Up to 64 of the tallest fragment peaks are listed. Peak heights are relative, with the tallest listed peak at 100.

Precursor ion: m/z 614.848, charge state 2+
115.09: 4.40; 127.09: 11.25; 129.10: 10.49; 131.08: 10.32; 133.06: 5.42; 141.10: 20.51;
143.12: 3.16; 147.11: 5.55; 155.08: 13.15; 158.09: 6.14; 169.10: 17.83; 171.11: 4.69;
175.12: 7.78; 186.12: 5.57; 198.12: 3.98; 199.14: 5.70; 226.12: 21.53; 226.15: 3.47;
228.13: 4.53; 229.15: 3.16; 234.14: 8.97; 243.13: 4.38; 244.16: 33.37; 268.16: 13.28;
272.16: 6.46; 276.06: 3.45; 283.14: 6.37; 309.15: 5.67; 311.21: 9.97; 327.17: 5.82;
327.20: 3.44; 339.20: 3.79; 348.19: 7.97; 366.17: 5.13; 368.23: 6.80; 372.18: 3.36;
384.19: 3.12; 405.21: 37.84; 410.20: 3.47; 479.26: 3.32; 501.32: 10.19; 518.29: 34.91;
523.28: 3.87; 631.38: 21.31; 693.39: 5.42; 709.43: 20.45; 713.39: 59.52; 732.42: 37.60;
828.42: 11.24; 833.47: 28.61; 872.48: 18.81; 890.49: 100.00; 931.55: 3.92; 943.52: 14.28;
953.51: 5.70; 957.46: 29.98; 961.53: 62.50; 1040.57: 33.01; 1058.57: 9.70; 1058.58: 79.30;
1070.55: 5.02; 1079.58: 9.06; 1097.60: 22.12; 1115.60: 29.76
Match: LGPAGTTILGNSK [secure, 99%]
Molecular formula: C53H93N15O18 | Calculated monoisotopic mass: 1227.6823 Da | Cleavages seen: 12 of 12 | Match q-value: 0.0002 | Measured neutral mass: 1227.681 Da
Annotation:
mz,ion
890.49,y9
1058.58,y11
961.53,y10
405.21,y4
732.42,y7
518.29,y5
1040.57,y11-H2O
1115.60,y12
833.47,y8
1097.60,y12-H2O
226.12,int. GPA
631.38,y6
141.10,int. PA-CO
872.48,y9-H2O
169.10,int. PA
943.52,y10-H2O
268.16,b3
155.08,int. GP
127.09,int. GP-CO
129.10,y1-H2O
311.21,a4
234.14,y2
348.19,y3
283.14,int. GPAG
327.17,int. PAGT
147.11,y1
693.39,b8-H2O
171.11,b2
339.20,b4
479.26,b6-H2O
143.12,a2

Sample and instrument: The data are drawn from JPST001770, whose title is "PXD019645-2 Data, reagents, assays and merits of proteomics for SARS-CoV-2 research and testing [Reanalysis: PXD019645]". The digesting enzyme was trypsin. The instrument was Orbitrap Fusion Lumos.